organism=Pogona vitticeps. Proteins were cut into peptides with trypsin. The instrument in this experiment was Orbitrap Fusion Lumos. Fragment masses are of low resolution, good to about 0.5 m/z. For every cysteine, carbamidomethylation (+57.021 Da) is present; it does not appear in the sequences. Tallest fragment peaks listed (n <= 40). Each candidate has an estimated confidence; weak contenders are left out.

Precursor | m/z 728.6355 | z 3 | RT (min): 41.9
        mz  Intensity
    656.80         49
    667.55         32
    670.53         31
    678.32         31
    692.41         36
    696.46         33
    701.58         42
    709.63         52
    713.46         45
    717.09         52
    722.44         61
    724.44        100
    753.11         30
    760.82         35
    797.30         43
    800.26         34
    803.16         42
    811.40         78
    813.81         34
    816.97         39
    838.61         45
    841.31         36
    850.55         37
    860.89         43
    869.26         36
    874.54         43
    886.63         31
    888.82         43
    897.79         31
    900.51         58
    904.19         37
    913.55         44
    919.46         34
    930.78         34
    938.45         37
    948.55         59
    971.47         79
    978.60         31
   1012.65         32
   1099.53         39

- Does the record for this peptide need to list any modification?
  No, there is none to report.

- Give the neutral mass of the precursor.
  The expression (m/z − 1.00728) × 3 evaluates to 2182.885 Da.

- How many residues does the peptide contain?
  The peptide is 19 residues long.

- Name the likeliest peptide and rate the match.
  CQAGYEGDGFQCSPESVHR [firm]

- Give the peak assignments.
  724.44  y6
811.40  y7
971.47  y8
1099.53  y9
803.16  y14(2+)
948.55  y17(2+)
1012.65  y18(2+)
938.45  b9

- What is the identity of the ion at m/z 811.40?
  m/z 811.40 represents y7, namely the last 7 residues (SPESVHR), charge 1+.

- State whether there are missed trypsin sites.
  No site was missed.

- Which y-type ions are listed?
  y6, y7, y8, y9, y14, y17 and y18.